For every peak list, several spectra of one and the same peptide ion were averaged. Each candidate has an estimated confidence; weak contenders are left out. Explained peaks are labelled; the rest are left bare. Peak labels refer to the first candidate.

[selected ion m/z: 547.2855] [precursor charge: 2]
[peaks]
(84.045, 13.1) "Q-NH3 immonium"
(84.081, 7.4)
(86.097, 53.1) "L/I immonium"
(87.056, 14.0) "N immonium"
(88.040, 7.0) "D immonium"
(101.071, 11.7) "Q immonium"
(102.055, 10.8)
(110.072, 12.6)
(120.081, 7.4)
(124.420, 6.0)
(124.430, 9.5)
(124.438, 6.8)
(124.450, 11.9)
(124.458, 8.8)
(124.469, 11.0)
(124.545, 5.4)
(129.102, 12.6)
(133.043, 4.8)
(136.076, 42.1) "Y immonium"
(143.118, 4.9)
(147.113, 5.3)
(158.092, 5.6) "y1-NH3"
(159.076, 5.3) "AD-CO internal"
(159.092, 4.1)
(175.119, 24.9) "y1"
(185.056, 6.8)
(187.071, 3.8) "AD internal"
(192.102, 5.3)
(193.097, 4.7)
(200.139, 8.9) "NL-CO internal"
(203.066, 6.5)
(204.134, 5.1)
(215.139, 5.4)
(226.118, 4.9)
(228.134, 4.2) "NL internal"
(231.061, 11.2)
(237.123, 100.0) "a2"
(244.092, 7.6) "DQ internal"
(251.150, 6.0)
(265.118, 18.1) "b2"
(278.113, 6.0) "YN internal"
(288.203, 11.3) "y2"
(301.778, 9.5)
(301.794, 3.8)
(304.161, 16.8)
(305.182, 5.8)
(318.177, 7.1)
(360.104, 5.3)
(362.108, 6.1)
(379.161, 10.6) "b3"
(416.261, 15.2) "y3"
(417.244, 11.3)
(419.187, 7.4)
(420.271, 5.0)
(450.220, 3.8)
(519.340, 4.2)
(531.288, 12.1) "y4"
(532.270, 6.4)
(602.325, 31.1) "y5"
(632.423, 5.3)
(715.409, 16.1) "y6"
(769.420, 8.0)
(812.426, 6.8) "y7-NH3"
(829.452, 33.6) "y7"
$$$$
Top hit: TYNLADQLR (secure)
PTMs: none
Molecular formula: C47H76N14O16
Monoisotopic mass: 1092.5564 Da
Matched intensity: 61%
Backbone bonds with an ion: 7 of 8
From protein: Bifunctional protein TrpGD (trpGD, P00904)
Taxon: Escherichia coli
Order not shown by the fragments: T1-Y2

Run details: In terms of species, the sample is from Escherichia coli. Fragmentation was carried out by HCD.